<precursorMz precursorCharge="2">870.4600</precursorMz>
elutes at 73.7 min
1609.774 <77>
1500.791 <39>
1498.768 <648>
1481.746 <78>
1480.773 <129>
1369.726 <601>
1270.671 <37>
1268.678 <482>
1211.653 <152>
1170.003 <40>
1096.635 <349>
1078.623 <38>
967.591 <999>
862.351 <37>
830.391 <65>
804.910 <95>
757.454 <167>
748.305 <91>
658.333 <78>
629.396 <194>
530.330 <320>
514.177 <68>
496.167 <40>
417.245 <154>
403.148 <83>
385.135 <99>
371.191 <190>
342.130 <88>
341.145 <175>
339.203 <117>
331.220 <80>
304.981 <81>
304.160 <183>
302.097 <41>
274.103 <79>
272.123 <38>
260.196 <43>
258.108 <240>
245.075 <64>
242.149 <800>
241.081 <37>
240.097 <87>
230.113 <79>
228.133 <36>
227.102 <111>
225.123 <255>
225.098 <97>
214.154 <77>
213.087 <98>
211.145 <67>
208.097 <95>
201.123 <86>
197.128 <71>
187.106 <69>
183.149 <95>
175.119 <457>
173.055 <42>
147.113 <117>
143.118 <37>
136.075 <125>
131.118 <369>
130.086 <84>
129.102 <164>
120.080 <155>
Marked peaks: y_1 +R (175.119), y_2 +E (304.160), y_3 +I (417.245), y_4 +L (530.330), y_5 +V (629.396), y_6 +Q (757.454), y_8 +PL (967.591), y_9 +E (1096.635), y_10 +D (1211.653), y_11 +G (1268.678), y_12 +T (1369.726), y_13 +E (1498.768), b_2 +IQ (242.149), b_3 +E (371.191), y_9-H2O (1078.623), y_13-NH3 (1481.746), y_14-H2O^2+ (804.910), b_2-NH3 (225.123), a_2 (214.154), int(GD) (173.055), int(PL-CO) (183.149), int(PL) (211.145), int(EP) (227.102), int(QV) (228.133), int(QE-CO) (230.113), int(QE-H2O) (240.097), int(DE) (245.075), int(QE) (258.108), int(TGD) (274.103), int(GDE) (302.097), int(PLQ) (339.203), int(DEP) (342.130)
Candidate sequences:
1. IQETGDEPLQVLIER - 99%
Elemental formula: C75H126N20O27
Calculated mass: 1738.9101 Da
Share of listed intensity explained: 72%
Bonds covered: 12 of 14
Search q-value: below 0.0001
From protein: A-kinase anchor protein 9 (Akap9, Q70FJ1)
Position in protein: 1139-1153
Order not shown by the fragments: I1-Q2, P8-L9

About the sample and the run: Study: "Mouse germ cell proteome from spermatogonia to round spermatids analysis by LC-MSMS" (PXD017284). Organism(s): Mus musculus. Sample details: material: male germ cells; fraction: fraction 1. The enzyme used for digestion was trypsin. Acquisition details: instrument Q Exactive HF, fragmentation HCD.